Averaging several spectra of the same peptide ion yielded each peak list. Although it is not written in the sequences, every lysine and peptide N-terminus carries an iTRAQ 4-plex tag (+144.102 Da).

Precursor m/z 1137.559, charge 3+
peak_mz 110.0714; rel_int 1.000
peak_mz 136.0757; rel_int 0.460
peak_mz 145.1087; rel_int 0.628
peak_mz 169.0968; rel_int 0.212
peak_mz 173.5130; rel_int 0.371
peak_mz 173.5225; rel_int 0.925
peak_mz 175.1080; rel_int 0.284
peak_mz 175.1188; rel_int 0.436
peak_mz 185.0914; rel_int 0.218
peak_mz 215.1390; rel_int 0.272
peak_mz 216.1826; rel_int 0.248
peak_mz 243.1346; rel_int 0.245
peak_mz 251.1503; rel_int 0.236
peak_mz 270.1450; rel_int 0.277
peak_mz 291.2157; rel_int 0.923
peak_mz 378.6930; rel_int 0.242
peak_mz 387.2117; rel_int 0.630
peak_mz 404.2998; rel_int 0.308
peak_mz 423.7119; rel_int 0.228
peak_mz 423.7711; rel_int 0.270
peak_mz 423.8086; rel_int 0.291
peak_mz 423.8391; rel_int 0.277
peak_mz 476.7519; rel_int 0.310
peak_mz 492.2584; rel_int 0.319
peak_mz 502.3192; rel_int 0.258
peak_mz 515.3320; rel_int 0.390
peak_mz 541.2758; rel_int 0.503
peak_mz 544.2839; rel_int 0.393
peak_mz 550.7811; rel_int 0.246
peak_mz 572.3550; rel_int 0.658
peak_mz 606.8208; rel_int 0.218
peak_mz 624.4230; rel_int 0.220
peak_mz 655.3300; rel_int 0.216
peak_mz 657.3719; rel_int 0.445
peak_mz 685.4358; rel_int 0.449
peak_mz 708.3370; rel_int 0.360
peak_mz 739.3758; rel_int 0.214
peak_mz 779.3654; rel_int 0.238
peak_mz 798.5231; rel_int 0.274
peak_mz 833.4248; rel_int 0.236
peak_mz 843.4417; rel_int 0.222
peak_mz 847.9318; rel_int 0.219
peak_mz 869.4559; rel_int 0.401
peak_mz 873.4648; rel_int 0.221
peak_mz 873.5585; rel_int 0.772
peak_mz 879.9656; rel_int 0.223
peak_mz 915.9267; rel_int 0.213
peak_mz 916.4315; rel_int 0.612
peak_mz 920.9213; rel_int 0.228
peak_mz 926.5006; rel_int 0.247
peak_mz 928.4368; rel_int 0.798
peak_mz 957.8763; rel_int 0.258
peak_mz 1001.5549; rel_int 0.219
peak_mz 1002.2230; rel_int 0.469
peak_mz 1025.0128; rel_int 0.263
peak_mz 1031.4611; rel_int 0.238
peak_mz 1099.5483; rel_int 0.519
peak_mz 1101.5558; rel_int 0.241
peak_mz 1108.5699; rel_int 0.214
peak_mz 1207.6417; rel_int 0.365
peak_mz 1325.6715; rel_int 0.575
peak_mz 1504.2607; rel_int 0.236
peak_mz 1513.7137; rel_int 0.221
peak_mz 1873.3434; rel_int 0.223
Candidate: NQPGNTLTEILETPATAQQEVDHATDMVSR 90%
Modified residues: only the fixed ones
Monoisotopic mass: 3409.6542 Da
Matched intensity: 31%
Bond coverage: 12 of 29
Residues whose order the peaks leave open: N1-Q2, P3-G4, T6-L7, T8-E9, I10-T13, P14-V21, T25-D26, M27-S29
Assigned peaks:
110.0714,imm. H
145.1087,intact tag
175.1188,y1
270.1450,internal TPA
387.2117,b2
492.2584,y4
541.2758,b4
655.3300,b5
708.3370,y6
779.3654,y7
869.4559,b7
916.4315,y8
928.4368,y17^2
1031.4611,y9
1099.5483,b9

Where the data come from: The sample under study is from Plasmodium falciparum. Fragmentation used: HCD.